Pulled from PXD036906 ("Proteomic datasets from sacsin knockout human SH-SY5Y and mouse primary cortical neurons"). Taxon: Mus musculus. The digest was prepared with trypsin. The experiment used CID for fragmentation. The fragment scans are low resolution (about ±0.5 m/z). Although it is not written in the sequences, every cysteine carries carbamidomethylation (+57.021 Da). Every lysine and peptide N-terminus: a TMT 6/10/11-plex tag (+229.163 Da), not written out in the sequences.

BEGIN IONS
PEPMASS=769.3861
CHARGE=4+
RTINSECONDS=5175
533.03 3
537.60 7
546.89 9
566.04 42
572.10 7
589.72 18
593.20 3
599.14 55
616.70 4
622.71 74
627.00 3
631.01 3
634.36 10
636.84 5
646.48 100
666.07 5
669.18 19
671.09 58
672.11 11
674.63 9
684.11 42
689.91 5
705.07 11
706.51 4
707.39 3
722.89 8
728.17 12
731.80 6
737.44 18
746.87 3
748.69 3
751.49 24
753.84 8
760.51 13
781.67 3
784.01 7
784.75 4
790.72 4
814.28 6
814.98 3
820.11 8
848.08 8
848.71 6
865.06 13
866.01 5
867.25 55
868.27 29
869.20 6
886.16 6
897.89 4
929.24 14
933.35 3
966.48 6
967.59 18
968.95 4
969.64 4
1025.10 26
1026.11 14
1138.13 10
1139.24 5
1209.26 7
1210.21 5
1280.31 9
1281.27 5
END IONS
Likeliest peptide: SESKPICAIGHGVAALCCATNEDR
Confidence: 0.99
Chemical formula: C121[13C]8H214N36[15N]2O42S3
Explained intensity: 58%
Backbone bonds with an ion: 12 of 23
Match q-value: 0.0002
Protein's organism: Mus musculus
Peak annotations: 566.04 -> b12+++, 599.14 -> b13+++, 622.71 -> b14+++, 646.48 -> b15+++, 684.11 -> b16+++, 705.07 -> y6, 722.89 -> b9++, 737.44 -> b17+++, 751.49 -> b10++, 820.11 -> b11++, 865.06 -> y7, 866.01 -> y7 iso1, 897.89 -> b13++, 929.24 -> b22+++, 933.35 -> b14++, 967.59 -> b23+++, 968.95 -> b15++, 1025.10 -> y8, 1026.11 -> y8 iso1, 1138.13 -> y9, 1139.24 -> y9 iso1, 1209.26 -> y10, 1210.21 -> y10 iso1, 1280.31 -> y11, 1281.27 -> y11 iso1